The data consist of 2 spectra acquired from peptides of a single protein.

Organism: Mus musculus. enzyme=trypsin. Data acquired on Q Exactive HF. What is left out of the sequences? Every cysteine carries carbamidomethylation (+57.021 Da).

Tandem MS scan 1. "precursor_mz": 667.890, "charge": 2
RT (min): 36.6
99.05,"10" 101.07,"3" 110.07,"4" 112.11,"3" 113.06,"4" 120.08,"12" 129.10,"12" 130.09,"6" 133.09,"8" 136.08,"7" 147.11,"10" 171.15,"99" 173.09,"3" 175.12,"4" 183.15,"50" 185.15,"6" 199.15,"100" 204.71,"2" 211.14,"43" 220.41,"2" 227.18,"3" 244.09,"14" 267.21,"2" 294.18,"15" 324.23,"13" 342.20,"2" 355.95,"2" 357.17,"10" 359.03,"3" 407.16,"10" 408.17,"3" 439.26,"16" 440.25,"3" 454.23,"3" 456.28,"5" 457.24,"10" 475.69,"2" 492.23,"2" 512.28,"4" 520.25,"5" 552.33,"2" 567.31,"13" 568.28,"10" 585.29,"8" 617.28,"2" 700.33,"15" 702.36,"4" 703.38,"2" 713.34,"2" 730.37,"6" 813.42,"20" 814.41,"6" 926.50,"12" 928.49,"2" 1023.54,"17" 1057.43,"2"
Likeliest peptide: VVLPLIDQYFK, 99%
Labelled peaks: 147.11 is y1+ +K, 294.18 is y2+ +F, 457.24 is y3+ +Y, 585.29 is y4+ +Q, 700.33 is y5+ +D, 813.42 is y6+ +I, 926.50 is y7+ +L, 1023.54 is y8+ +P, 512.28 is y8++, 199.15 is b2+ +VV, 129.10 is y1-H2O+, 130.09 is y1-NH3+, 568.28 is y4-NH3+, 171.15 is a2+, 183.15 is internal-LP-CO, 211.14 is internal-LP, 227.18 is internal-LI, 244.09 is internal-DQ, 324.23 is internal-LPL, 342.20 is internal-LID, 407.16 is internal-DQY, 101.07 is Imm-Q, 120.08 is Imm-F, 136.08 is Imm-Y

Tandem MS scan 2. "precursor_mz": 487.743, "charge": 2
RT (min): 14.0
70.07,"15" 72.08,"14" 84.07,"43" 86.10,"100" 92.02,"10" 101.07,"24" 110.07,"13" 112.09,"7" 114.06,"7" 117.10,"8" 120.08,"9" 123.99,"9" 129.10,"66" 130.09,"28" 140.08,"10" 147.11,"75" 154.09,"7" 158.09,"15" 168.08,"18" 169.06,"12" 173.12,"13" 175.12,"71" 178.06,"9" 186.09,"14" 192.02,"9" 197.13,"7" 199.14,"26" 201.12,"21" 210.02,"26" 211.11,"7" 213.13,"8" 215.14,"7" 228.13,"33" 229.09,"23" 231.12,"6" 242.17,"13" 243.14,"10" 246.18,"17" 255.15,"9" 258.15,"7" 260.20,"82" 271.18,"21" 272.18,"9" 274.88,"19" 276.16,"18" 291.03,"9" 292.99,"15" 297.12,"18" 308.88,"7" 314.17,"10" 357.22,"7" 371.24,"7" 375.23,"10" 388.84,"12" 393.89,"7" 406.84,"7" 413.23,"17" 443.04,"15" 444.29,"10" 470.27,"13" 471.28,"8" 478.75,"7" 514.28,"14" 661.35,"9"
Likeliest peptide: QGQFTHTR, 99%
Labelled peaks: 175.12 is y1+ +R, 276.16 is y2+ +T, 413.23 is y3+ +H, 514.28 is y4+ +T, 661.35 is y5+ +F, 186.09 is b2+ +QG, 168.08 is b2-H2O+, 169.06 is b2-NH3+, 297.12 is b3-NH3+, 158.09 is a2+, 110.07 is Imm-H, 112.09 is Imm-R-NH3, 120.08 is Imm-F

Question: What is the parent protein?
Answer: Ryanodine receptor 2 (Ryr2, E9Q401).